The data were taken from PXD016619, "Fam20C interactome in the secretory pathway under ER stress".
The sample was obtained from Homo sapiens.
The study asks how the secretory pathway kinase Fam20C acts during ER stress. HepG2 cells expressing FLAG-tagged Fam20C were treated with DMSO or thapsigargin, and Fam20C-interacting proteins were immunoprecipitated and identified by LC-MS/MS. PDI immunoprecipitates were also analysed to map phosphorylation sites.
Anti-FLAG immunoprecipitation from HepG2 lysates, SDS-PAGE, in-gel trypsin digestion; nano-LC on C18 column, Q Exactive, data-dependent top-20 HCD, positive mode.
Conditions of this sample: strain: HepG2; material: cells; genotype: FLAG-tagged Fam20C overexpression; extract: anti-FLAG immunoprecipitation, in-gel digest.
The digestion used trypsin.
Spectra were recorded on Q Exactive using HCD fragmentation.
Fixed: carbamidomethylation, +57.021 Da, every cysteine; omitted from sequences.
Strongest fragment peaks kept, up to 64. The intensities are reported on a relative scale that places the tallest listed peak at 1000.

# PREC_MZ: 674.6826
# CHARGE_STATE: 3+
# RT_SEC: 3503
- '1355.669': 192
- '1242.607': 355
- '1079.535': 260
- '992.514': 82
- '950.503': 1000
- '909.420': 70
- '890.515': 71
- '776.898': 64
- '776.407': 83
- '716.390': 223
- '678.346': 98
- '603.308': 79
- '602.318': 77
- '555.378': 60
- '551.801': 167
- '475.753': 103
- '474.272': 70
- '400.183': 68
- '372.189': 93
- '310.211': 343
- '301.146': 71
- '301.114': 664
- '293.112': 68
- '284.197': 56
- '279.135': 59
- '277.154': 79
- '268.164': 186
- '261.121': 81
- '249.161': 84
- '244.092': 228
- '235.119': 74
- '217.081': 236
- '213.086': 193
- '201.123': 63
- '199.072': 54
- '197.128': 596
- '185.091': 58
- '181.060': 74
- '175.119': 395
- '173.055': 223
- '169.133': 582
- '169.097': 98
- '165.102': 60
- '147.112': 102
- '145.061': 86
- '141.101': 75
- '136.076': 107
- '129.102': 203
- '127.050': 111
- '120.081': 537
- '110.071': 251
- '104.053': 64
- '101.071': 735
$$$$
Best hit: GDQVAPVLYQ(deam)PHLEALDR
Est. probability: 99%
Other possibilities: none
Modified residues: deamidation on Q10; Formula: C90H140N24O29; Calculated monoisotopic mass: 2021.0218 Da; Intensity explained: 75%; Backbone bonds with an ion: 12 of 17; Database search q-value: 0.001; Protein: Extracellular serine/threonine protein kinase FAM20C (FAM20C, Q8IXL6); Location: 531-548; Stretches of unproven order: G1-D2, P6-V7, P11-H12, A15-D17
Interpreted peaks:
ion	m/z
y8	950.503
Q immonium	101.071
b3	301.114
int(PV)	197.128
int(PV-CO)	169.133
y1	175.119
y10	1242.607
int(PVL)	310.211
y9	1079.535
H immonium	110.071
int(DQ)	244.092
y6	716.390
b2	173.055
y11	1355.669
int(VAP)	268.164
Y immonium	136.076
y8++	475.753
y11++	678.346
int(AP)	169.097
a4	372.189
a2	145.061
int(LY-CO)	249.161
y13++	776.407
int(LY)	277.154
y5	603.308
int(PVLYQ(deam))	602.318
int(AP-CO)	141.101
int(PH)	235.119
y4	474.272
b4	400.183
int(YQ(deam))	293.112